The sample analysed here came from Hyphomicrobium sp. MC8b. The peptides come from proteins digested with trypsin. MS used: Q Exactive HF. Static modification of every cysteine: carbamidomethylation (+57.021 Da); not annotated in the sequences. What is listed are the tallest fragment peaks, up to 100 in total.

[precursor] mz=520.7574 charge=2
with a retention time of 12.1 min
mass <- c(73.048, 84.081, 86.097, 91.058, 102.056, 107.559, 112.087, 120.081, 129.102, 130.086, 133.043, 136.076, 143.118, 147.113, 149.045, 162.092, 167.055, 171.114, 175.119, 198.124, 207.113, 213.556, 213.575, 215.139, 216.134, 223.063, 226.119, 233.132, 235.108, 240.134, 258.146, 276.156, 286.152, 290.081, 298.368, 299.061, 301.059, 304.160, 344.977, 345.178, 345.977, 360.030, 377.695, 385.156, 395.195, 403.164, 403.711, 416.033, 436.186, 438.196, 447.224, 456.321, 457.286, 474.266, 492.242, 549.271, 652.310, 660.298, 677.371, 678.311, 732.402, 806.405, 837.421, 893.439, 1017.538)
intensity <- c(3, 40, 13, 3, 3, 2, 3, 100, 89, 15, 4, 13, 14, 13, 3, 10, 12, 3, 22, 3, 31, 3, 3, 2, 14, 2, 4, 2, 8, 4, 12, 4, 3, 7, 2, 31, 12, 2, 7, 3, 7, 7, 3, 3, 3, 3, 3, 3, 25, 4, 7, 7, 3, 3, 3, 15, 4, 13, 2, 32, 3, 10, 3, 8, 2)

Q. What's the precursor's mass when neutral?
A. Using (m/z − 1.00728) × 2, the mass is 1039.500 Da.

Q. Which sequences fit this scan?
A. FSKEICEK (confidence 0.99)

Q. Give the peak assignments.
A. 147.113 [y1 +K], 276.156 [y2 +E], 436.186 [y3 +C], 549.271 [y4 +I], 678.311 [y5 +E], 806.405 [y6 +K], 403.711 [y6 2+], 893.439 [y7 +S], 447.224 [y7 2+], 235.108 [b2 +FS], 492.242 [b4 +KE], 129.102 [y1-H2O], 130.086 [y1-NH3], 258.146 [y2-H2O], 660.298 [y5-H2O], 395.195 [y6-NH3 2+], 207.113 [a2], 198.124 [internal SK-H2O], 216.134 [internal SK], 290.081 [internal CE], 345.178 [internal SKE], 385.156 [internal EIC-H2O], 403.164 [internal EIC], 84.081 [K-NH3 immonium], 86.097 [L/I immonium], 102.056 [E immonium], 120.081 [F immonium], 133.043 [C(cam) immonium]